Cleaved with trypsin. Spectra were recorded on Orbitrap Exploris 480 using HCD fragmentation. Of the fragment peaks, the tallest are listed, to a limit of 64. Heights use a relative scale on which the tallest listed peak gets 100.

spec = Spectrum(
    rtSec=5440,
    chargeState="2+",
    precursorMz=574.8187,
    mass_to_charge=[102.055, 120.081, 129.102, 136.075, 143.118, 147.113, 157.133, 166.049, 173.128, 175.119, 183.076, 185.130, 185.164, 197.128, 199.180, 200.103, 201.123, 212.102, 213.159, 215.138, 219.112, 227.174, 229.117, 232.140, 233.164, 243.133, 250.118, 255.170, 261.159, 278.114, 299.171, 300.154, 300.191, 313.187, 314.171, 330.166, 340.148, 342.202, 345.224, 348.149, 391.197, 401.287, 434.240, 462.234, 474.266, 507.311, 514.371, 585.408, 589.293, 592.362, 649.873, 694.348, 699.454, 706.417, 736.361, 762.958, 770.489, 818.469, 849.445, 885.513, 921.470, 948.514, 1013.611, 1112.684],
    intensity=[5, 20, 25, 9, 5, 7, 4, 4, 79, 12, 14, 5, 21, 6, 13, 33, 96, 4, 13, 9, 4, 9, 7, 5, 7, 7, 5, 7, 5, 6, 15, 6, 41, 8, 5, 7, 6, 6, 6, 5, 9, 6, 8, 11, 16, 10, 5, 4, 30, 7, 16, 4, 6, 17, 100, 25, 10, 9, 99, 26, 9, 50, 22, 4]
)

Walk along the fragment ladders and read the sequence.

Precursor m/z = 574.8187, charge = 2+, neutral mass = 1147.623 Da.

y ions: C-terminus first, starting mass water plus a proton (19.018):
y1 175.119: +156.101 = R
y2 232.140: +57.021 = G
y3 345.224: +113.084 = L/I
y4 474.266: +129.042 = E
y5 589.293: +115.027 = D
y6 736.361: +147.068 = F
y7 849.445: +113.084 = L/I
y8 948.514: +99.069 = V
Final y -> MH+: 200.12 = tentatively L/I + S, or T + V, order unknown

b series (read from the N-terminus; start 1.007, a proton):
b2 201.123: +200.116 = tentatively L/I + S, or T + V, order unknown
b3 300.191: +99.068 = V

What the steps support is [200.116]VLFDELGR; they leave the rest open. L is written for L/I.

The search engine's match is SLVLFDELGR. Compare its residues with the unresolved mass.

200.116 = SL (calculated 200.116)
The whole peptide comes to 1147.624 Da, against 1147.623 measured.

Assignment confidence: confident, 99%
Ions assigned:
| m/z | ion |
|---|---|
| 102.055 | immonium E |
| 120.081 | immonium F |
| 173.128 | a2 |
| 175.119 | y1 |
| 185.164 | int LV-CO |
| 201.123 | b2 |
| 213.159 | int LV |
| 215.138 | int EL-CO |
| 232.140 | y2 |
| 233.164 | int LF-CO |
| 243.133 | int EL |
| 261.159 | int LF |
| 300.154 | int ELG |
| 300.191 | b3 |
| 345.224 | y3 |
| 474.266 | y4 |
| 589.293 | y5 |
| 736.361 | y6 |
| 849.445 | y7 |
| 948.514 | y8 |
Probably mixed in: AQLLDAVKDANAIIIR/3 at m/z 575.34, with b2 200.103, b3 313.187, y3 401.287, y4 514.371, y5 585.408, y6 699.454, y7 770.489, y8 885.513, y9 1013.611, y10 1112.684